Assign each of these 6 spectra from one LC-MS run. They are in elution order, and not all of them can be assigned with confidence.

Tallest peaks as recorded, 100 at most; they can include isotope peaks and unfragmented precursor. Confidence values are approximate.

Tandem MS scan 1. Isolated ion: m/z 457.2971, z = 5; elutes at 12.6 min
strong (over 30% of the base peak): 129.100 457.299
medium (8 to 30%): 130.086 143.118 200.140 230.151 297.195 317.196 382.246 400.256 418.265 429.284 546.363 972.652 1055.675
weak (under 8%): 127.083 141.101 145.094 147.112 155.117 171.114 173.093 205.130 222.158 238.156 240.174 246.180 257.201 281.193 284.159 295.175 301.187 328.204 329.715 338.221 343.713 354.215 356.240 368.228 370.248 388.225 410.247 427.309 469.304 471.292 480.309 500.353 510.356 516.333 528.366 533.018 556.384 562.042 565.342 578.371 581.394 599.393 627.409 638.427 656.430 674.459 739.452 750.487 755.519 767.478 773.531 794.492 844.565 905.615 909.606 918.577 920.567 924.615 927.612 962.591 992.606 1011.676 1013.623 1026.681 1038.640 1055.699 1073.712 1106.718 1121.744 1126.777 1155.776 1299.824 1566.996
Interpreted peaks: none
Peptide call: unidentified

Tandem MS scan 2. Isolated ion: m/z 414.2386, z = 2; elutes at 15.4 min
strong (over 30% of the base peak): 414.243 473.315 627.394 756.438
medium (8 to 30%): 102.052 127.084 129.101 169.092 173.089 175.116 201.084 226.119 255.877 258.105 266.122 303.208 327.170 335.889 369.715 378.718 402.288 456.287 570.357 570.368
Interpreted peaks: none
Peptide call: unassigned

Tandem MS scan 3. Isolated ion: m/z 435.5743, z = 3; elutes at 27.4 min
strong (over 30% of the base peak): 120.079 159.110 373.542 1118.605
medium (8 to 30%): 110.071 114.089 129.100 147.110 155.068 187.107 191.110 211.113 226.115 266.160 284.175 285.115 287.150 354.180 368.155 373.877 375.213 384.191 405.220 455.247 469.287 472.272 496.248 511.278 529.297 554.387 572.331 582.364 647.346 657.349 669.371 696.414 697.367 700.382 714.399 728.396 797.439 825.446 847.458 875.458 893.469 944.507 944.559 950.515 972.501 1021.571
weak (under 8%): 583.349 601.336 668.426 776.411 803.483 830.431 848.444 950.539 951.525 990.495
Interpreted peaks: none
Peptide call: unknown

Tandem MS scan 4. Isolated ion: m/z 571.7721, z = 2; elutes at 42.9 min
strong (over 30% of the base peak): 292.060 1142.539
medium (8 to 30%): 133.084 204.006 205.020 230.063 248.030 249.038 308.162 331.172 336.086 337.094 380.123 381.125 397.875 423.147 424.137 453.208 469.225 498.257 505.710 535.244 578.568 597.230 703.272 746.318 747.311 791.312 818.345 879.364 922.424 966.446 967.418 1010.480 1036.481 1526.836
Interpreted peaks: none
Peptide call: not identified

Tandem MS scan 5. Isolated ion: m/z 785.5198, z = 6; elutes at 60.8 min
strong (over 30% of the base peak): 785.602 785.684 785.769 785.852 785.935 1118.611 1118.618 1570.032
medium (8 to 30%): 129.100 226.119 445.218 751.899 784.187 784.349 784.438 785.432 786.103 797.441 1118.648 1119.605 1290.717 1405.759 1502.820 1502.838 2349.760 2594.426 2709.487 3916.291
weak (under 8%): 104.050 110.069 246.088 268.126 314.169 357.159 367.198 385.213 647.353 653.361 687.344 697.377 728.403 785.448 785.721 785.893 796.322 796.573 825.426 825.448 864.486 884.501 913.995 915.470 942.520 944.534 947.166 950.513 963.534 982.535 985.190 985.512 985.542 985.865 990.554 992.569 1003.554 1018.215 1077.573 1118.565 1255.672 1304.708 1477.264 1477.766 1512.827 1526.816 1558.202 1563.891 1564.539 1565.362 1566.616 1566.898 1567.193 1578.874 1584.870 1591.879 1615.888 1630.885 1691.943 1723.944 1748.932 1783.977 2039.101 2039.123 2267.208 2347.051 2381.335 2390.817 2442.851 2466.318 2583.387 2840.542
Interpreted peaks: none
Peptide call: unknown

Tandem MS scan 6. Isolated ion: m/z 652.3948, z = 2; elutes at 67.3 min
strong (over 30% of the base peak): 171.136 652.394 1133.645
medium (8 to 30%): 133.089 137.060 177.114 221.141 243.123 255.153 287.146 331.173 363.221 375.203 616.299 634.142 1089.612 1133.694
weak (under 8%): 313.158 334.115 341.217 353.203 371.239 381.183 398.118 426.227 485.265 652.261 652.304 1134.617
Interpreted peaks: none
Peptide call: no reliable match

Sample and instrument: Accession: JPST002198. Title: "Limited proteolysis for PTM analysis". The proteins were cleaved with trypsin. MS/MS acquired on TripleTOF 5600.